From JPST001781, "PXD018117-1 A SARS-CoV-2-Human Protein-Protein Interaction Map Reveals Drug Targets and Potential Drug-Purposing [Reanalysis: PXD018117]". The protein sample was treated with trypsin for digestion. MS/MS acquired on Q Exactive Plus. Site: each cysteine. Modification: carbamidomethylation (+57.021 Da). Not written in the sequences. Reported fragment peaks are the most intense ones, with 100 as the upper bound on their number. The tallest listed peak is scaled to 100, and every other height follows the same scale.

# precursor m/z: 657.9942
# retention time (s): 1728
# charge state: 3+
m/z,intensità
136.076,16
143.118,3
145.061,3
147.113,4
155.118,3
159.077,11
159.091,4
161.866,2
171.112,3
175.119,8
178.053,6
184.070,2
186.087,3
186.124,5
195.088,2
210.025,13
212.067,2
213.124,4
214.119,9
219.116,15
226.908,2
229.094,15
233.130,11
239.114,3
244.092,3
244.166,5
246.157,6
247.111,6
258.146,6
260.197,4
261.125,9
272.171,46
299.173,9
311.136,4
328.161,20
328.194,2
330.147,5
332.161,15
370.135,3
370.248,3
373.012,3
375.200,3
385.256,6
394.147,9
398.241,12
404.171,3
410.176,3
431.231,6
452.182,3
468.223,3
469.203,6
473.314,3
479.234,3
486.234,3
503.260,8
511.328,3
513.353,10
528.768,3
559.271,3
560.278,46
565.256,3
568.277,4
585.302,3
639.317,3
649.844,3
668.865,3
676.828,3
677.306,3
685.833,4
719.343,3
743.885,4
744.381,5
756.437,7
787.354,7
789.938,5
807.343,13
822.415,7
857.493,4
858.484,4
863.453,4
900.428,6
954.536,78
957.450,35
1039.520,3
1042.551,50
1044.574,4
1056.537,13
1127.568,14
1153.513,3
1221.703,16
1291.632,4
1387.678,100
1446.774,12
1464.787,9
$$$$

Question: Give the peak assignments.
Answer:
136.08 imm. Y
147.11 y1
159.08 b2
258.15 b3
328.16 internal-VNN
332.16 internal-PYA
431.23 internal-VPYA
468.22 b5-H2O
469.20 b5-NH3
479.23 y9^2+
486.23 b5
528.77 y10^2+
559.27 y5
568.28 b6-NH3
585.30 b6
685.83 y13-NH3^2+
743.89 y14^2+
744.38 y14^2+ isotope
787.35 y7
900.43 y8
957.45 y9
1056.54 y10
1127.57 y11
1387.68 y13

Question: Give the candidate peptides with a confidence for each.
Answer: SAVNNVPYAVGINNHMGSK
Reliability: almost certain
Not ruled out: nothing close

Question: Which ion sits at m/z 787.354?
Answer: m/z 787.354 = y7; the last 7 residues (NNHMGSK), charge 1+.

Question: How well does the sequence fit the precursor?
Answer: The theoretical m/z is 657.9950, which gives an error of -1.3 ppm.